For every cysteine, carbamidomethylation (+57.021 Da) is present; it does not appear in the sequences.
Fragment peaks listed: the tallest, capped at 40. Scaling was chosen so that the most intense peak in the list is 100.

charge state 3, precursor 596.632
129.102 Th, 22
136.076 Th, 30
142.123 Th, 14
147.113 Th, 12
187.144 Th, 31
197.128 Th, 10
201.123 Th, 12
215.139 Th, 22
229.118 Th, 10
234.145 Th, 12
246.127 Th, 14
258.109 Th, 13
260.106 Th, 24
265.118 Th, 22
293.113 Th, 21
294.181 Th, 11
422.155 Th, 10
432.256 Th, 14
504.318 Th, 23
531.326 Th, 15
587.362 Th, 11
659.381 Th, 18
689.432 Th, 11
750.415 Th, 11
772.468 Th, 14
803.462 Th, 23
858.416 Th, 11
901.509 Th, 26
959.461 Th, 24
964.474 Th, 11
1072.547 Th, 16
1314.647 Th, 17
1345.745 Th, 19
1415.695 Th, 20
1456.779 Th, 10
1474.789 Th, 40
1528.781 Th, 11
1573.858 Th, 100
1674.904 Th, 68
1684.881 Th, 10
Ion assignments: 147.11 -> y1 +K | 234.15 -> y2 +S | 858.42 -> y7 | 959.46 -> y8 +T | 1072.55 -> y9 +L | 1314.65 -> y12 +GGQ | 1415.70 -> y13 +T | 1528.78 -> y14 +I | 260.11 -> b2 +VC | 129.10 -> y1-H2O
Proposed peptide: VCITGGQLTDQHLMSK (confidence 99%)
Formula: C74H126N22O25S2
Theoretical neutral mass: 1786.8706 Da
Intensity explained: 21%
Cleavages seen: 8 of 15
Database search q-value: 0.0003
From protein: Uncharacterized protein (NEMVEDRAFT_v1g188797, A7SE80)
Protein positions: 313-328
Observed mass: 1786.874 Da
Residues whose order the peaks leave open: V1-C2, G5-Q7, D10-M14

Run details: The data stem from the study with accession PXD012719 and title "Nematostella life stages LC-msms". The sample was taken from Nematostella vectensis. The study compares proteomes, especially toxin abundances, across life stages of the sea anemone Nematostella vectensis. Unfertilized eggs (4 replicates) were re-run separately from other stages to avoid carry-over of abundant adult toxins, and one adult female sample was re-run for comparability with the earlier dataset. The protease used was trypsin. Data were collected on Q Exactive. The software merged each recognised isotope cluster into one peak at charge 1.